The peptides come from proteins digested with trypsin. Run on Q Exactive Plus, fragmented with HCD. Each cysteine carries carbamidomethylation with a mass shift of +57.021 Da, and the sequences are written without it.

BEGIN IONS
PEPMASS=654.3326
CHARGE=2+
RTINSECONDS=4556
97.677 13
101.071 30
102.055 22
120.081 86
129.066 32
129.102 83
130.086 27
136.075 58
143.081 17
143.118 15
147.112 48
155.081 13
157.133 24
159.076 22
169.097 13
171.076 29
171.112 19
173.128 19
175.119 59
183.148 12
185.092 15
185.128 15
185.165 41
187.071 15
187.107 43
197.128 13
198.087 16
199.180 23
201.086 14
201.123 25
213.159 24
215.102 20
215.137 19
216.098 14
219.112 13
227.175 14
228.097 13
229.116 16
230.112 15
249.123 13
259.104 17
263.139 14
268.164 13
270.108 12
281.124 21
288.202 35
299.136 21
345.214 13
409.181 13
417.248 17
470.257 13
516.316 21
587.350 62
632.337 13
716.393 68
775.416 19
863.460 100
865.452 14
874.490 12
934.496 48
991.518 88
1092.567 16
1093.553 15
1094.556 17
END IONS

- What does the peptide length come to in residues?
  13 residues.

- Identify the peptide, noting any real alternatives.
  GASTGAFEAVELR (prob. 99%)

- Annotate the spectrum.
  863.460 = y7; 991.518 = y9; 120.081 = immonium F; 716.393 = y6; 587.350 = y5; 175.119 = y1; 934.496 = y8; 288.202 = y2; 129.066 = b2; 101.071 = a2; 201.123 = internal-VE-CO; 102.055 = immonium E; 159.076 = internal-AS; 299.136 = b4-H2O; 516.316 = y4; 171.112 = internal-AV; 417.248 = y3; 229.116 = internal-VE; 1092.567 = y10; 198.087 = b3-H2O; 230.112 = internal-TGA; 143.118 = internal-AV-CO; 201.086 = internal-EA; 216.098 = b3; 219.112 = internal-AF